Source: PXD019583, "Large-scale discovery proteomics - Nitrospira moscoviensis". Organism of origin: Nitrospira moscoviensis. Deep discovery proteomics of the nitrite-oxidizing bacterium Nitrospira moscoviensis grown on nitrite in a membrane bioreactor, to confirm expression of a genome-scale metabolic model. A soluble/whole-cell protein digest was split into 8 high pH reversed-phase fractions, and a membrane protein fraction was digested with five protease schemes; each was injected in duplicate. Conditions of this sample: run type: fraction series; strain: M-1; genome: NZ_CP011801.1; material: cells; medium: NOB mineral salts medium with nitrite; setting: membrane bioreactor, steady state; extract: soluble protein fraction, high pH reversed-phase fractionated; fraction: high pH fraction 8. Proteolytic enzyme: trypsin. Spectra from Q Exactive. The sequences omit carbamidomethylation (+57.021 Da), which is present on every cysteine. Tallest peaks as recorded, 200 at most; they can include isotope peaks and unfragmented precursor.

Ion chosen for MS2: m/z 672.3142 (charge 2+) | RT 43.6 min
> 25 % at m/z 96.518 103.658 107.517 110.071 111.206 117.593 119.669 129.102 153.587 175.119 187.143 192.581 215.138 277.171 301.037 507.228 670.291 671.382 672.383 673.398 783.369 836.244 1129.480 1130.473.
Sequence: LTGSSDLYGMSGR
Chance of being right: 0.90
Chemical formula: C55H90N16O21S
Monoisotopic mass: 1342.6187 Da
Mass error: -3.6 ppm
Explained intensity: 44%
Protein match: Glycogen operon protein GlgX-like protein (glgX, A0A0K2GH55)
Measured neutral mass: 1342.614 Da
Interpreted peaks: 175.119 is y1; 507.228 is y5; 670.291 is y6; 783.369 is y7; 1129.480 is y11; 215.138 is b2; 187.143 is a2